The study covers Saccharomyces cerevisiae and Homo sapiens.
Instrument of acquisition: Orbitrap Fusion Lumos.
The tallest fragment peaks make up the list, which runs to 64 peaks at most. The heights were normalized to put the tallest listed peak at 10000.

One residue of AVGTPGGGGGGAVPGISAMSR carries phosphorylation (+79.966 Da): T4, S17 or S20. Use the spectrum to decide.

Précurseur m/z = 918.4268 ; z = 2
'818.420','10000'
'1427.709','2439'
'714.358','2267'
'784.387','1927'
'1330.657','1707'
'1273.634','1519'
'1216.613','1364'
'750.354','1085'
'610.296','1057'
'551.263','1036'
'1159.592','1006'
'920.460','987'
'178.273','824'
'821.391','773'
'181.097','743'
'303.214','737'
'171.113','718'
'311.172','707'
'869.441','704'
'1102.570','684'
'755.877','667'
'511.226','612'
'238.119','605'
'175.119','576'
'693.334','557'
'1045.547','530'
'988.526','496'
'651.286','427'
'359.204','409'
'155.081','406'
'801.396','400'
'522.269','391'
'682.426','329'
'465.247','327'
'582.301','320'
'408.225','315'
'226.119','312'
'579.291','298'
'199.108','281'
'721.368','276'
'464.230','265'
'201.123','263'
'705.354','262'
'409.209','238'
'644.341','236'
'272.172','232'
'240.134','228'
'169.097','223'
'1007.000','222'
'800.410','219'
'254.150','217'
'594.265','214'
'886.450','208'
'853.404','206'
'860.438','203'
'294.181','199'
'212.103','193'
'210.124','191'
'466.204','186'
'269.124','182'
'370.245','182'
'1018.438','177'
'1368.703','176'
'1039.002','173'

Ion evidence (y(17)++ at 714.358, y(8) at 818.420 and y(17) at 1427.709) fits T4, not S17. What is seen for y(17)++ at 714.358, y(8) at 818.420 and y(17) at 1427.709 fits T4 and does not fit S20. The position is T4, as in AVGT(ph)PGGGGGGAVPGISAMSR.

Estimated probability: 99%
Fragment assignments: int(PG) = 155.081, b(2) = 171.113, y(1) = 175.119, int(IS) = 201.123, b(3)-H2O = 210.124, int(PGG) = 212.103, int(VPG) = 254.150, int(PGGG) = 269.124, b(4)-H3PO4 = 311.172, b(5)-H3PO4 = 408.225, y(4) = 464.230, b(6)-H3PO4 = 465.247, b(7)-H3PO4 = 522.269, y(5) = 551.263, b(8)-H3PO4 = 579.291, b(10)-H3PO4 = 693.334, y(17)-H2O++ = 705.354, y(17)++ = 714.358, y(7) = 721.368, b(11)-H3PO4 = 750.354, y(18)-H3PO4++ = 755.877, y(19)-H3PO4++ = 784.387, y(8)-H2O = 800.410, y(8)-NH3 = 801.396, y(8) = 818.420, b(12)-H3PO4 = 821.391, precursor-H3PO4++ = 869.441, b(13)-H3PO4 = 920.460, y(10) = 988.526, b(13) = 1018.438, y(11) = 1045.547, y(12) = 1102.570, y(13) = 1159.592, y(14) = 1216.613, y(15) = 1273.634, y(16) = 1330.657, y(17) = 1427.709